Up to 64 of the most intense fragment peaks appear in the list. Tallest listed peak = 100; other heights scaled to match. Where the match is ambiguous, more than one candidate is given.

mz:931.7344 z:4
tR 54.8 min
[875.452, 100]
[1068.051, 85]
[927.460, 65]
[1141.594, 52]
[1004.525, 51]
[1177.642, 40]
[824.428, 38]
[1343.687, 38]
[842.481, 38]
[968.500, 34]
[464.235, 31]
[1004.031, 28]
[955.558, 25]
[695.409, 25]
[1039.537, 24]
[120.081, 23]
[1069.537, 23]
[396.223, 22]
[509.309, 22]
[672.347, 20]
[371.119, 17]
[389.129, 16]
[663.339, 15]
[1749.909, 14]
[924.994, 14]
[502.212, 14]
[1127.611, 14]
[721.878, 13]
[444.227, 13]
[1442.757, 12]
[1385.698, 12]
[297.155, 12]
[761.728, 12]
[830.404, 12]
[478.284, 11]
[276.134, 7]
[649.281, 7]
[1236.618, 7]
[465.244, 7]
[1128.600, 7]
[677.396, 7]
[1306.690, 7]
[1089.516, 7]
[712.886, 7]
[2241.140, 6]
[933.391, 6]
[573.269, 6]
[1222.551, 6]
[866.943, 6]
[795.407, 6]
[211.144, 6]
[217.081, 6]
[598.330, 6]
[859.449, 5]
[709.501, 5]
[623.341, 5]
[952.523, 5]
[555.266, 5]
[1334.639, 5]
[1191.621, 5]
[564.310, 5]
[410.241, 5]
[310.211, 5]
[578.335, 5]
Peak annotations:
  598.330 y5
  824.428 y7 +PE
  952.523 y8 +K
  1177.642 y10 +PQ
  1306.690 y11 +E
  1749.909 y15
  875.452 y15++
  924.994 y16++ +V
  968.500 y17++ +S
  1004.031 y18++ +A
  1039.537 y19++ +A
  1068.051 y20++ +G
  1141.594 y21++ +F
  211.144 b2 +IP
  410.241 b5 +AGA
  509.309 b6 +V
  695.409 b8 +SV
  842.481 b9 +F
  955.558 b10 +L
  1127.611 b12 +GD
  1343.687 b14 +TD
  1442.757 b15 +V
  866.943 y15-NH3++
  578.335 b7-H2O
  677.396 b8-H2O
  217.081 int. DT
  276.134 int. FGA
  297.155 int. PAGA
  389.129 int. GDTD
  396.223 int. PAGAV
  444.227 int. PSMK
  573.269 int. PSMKE
  120.081 immonium F
  1004.525 y18++ 13C
Plausible peptides:
- IPAGAVSVFLGDTDVFGAASVPSMKEPQKPEQPTPR [70%]
- PIAGAVSVFLGDTDVFGAASVPSMKEPQKPEQPTPR [25%]
Precursor neutral mass: 3722.908 Da

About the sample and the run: Organism(s): Homo sapiens. Digestion of the proteins employed trypsin. Fragment ions were generated by HCD.